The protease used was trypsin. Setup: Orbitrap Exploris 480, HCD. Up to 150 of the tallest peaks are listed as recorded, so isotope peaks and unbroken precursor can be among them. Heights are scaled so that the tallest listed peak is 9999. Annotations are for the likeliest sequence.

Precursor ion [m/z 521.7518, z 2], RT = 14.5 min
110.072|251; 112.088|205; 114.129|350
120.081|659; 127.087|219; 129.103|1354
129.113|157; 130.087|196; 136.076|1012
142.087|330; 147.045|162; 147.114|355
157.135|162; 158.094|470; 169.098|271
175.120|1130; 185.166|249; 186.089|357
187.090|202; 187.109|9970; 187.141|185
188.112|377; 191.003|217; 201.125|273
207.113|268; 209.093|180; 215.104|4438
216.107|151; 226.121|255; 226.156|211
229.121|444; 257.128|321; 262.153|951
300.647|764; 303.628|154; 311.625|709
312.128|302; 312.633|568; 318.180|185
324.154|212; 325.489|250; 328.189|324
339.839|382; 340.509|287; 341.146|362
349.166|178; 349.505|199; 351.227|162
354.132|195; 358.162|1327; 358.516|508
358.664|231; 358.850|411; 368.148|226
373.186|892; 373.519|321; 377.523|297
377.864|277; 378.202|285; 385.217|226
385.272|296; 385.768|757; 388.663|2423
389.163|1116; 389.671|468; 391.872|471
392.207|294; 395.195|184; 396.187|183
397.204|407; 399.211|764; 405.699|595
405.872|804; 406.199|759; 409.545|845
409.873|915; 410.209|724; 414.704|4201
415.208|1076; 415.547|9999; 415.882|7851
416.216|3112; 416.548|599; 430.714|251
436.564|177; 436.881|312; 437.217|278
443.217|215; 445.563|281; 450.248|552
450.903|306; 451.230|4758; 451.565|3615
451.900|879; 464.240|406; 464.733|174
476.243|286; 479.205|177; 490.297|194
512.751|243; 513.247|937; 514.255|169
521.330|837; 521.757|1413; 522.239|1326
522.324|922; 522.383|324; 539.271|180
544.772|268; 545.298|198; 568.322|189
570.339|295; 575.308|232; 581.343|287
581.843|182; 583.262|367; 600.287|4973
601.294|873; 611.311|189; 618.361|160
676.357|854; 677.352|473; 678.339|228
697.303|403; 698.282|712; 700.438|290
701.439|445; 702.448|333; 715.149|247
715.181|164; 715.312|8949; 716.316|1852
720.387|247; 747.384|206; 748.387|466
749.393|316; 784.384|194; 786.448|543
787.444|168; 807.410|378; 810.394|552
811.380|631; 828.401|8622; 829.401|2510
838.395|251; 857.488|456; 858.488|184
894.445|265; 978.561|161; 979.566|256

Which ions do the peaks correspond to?
175.120 (y1 +R) | 262.153 (y2 +S) | 399.211 (y3 +H) | 513.247 (y4 +N) | 257.128 (y4 2+) | 600.287 (y5 +S) | 300.647 (y5 2+) | 715.312 (y6 +D) | 358.162 (y6 2+) | 828.401 (y7 +L) | 414.704 (y7 2+) | 464.240 (y8 2+ +V) | 215.104 (b2 +DV) | 328.189 (b3 +L) | 443.217 (b4 +D) | 158.094 (y1-NH3) | 583.262 (y5-NH3) | 697.303 (y6-H2O) | 698.282 (y6-NH3) | 810.394 (y7-H2O) | 811.380 (y7-NH3) | 405.699 (y7-H2O 2+) | 187.109 (a2) | 512.751 (precursor-H2O 2+) | 201.125 (LD-CO internal) | 229.121 (LD internal) | 110.072 (Imm-H) | 112.088 (Imm-R-NH3) | 129.113 (Imm-R) | 188.112 (a2 isotope) | 216.107 (b2 isotope) | 358.664 (y6 2+ isotope) | 415.208 (y7 2+ isotope) | 514.255 (y4 isotope) | 601.294 (y5 isotope) | 716.316 (y6 isotope) | 829.401 (y7 isotope)

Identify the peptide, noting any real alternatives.
DVLDSNHSR [0.99]

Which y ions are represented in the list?
y1, y2, y3, y4, y5, y6, y7 and y8.

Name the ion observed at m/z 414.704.
At m/z 414.704 the ion is y7 2+, which denotes the last 7 residues (LDSNHSR), charge 2+.

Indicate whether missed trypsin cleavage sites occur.
None.

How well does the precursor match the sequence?
Calculation gives m/z 521.7492, hence an error of +4.9 ppm.